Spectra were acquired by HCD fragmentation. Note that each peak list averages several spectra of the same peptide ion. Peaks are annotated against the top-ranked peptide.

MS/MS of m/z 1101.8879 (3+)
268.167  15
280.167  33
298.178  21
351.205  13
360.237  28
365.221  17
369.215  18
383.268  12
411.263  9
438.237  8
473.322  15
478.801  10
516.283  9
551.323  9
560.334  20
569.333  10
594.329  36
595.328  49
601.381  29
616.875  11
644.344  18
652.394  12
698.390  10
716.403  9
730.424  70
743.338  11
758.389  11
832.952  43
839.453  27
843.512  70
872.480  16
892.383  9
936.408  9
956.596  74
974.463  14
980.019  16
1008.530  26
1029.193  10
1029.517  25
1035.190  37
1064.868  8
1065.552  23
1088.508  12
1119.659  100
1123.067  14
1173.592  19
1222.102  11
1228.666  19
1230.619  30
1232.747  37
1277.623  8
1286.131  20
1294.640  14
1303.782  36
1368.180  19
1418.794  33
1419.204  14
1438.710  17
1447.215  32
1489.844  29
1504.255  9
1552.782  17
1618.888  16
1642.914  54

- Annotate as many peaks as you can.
  y3+ +GKR at 360.237; y4+ +L at 473.322; y5+ +Q at 601.381; y6+ +E at 730.424; y7+ +I at 843.512; y8+ +L at 956.596; y8++ at 478.801; y9+ +Y at 1119.659; y9++ at 560.334; y10+ +L at 1232.747; y10++ at 616.875; y11+ +A at 1303.782; y11++ at 652.394; y13+ +AD at 1489.844; y14+ +E at 1618.888; y17++ +PNE at 980.019; y18++ +G at 1008.530; y19++ +N at 1065.552; y20++ +D at 1123.067; y21++ +T at 1173.592; y22++ +N at 1230.619; y23++ +Q at 1294.640; y24++ +F at 1368.180; y26++ +GT at 1447.215; y28+++ +PI at 1035.190; b3+ +ISP at 298.178; b4+ +I at 411.263; b6+ +GT at 569.333; b7+ +F at 716.403; y22-NH3++ at 1222.102; y23-NH3++ at 1286.131; y26-NH3++ at 1438.710; b3-H2O+ at 280.167; b6-H2O+ at 551.323; b7-H2O+ at 698.390; a4+ at 383.268; internal PIG at 268.167; internal PIGT at 369.215; internal PIGTF at 516.283; internal PIGTFQ at 644.344

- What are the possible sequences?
  ISPIGTFQNTDNGPNEEADALYLIEQLGKR
Match probability: 0.99